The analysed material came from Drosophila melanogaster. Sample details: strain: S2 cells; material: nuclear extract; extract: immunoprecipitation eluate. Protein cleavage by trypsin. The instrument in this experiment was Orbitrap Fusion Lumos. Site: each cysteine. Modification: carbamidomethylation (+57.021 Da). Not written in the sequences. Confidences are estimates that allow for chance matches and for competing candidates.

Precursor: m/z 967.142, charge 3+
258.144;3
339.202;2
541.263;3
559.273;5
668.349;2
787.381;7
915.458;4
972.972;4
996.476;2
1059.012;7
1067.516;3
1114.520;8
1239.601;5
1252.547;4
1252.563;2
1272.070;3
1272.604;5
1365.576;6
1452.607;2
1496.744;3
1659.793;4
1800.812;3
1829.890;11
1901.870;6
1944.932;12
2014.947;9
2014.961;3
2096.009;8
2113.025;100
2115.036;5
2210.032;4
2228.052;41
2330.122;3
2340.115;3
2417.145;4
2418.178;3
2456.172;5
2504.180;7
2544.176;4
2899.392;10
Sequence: IGSVSDIDPAN(deam)GIYGSLTAAEQAHQQQK [very likely]
Calculated mass: 2898.3995 Da; Share of listed intensity explained: 77%; Stretches of unproven order: I1-S3, V4-S5, P9-A10, G12-I13, G15-L17, T18-A19, E21-A23, H24-K28
Ions assigned:
b3 258.144
b4-H2O 339.202
b6-H2O 541.263
b6 559.273
y5 668.349
b8 787.381
y17^2 915.458
y18^2 972.972
y8 996.476
y9 1067.516
y21^2 1114.520
y11 1239.601
y14 1496.744
y15 1659.793
y17 1829.890
y18 1944.932
b21-H2O 2014.961
y20-NH3 2096.009
y20 2113.025
y21-H2O 2210.032
y21 2228.052
y23 2456.172
precursor 2899.392